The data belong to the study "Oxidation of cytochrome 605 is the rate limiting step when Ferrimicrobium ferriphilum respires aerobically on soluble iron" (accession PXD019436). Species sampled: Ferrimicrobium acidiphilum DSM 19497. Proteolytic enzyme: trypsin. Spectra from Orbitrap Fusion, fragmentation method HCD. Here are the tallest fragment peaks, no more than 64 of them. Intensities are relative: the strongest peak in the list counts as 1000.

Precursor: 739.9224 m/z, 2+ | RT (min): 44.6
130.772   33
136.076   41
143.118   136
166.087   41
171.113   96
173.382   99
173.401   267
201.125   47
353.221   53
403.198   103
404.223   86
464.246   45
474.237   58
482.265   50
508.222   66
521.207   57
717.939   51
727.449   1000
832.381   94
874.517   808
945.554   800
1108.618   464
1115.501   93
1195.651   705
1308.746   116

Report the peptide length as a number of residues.
It contains 14 residues.

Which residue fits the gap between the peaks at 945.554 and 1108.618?
The interval measures 163.064 and matches tyrosine (Y), residue mass 163.063.

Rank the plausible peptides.
- GIISYAFPLLGATR (99%)

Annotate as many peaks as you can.
Imm-Y 136.076, a(2) 143.118, b(2) 171.113, internal IS 201.125, b(4)-H2O 353.221, y(4) 404.223, y(7) 727.449, y(8) 874.517, y(9) 945.554, y(10) 1108.618, y(11) 1195.651, y(12) 1308.746